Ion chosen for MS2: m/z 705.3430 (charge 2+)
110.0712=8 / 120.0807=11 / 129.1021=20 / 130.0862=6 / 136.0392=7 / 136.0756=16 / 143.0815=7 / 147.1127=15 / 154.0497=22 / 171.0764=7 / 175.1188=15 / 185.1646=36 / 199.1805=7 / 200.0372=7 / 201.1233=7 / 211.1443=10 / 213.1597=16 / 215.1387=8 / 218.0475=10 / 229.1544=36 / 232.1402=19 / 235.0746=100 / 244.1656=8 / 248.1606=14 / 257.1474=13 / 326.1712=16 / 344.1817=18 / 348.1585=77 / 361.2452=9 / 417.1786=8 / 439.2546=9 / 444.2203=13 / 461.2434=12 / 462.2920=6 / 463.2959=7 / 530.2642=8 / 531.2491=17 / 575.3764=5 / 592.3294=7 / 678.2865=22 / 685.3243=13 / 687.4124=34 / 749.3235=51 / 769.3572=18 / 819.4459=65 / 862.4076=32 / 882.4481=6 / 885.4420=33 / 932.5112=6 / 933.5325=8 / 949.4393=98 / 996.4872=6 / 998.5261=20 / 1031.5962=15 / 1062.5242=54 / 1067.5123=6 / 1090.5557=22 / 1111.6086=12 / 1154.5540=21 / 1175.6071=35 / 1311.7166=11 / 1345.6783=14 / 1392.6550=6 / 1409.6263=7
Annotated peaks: y(1) +R 175.1188, y(2) +G 232.1402, y(4) +PD 444.2203, y(5) +S 531.2491, y(6) +M[Oxidation] 678.2865, y(7) +A 749.3235, y(8) +L 862.4076, y(9) +S 949.4393, y(10) +L 1062.5242, y(11) +I 1175.6071, b(2) +SM[Oxidation] 235.0746, b(3) +I 348.1585, b(4) +L 461.2434, y(7)-CH4SO 685.3243, y(9)-CH4SO 885.4420, y(10)-CH4SO 998.5261, y(11)-CH4SO 1111.6086, b(2)-CH4SO 171.0764, b(5)-H2O 530.2642, internal LS 201.1233
Peptide: SM[Oxidation]ILSLAM[Oxidation]SPDGR
Confidence: 99%
Modifications: oxidation on M2 and oxidation on M8; Chemical formula: C57H100N16O21S2; Mass error: +1.7 ppm; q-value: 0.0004; Measured neutral mass: 1408.671 Da; Order not fixed by the main ion series: S1-M2, P10-D11

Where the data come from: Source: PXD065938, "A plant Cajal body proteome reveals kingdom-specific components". The sample was obtained from Nicotiana benthamiana. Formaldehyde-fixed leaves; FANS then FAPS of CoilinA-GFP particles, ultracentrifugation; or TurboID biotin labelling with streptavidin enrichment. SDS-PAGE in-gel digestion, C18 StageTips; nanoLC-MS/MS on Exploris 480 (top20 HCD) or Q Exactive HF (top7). Proteins were cut into peptides with trypsin. Note that fragments of known charge are reported as if singly charged.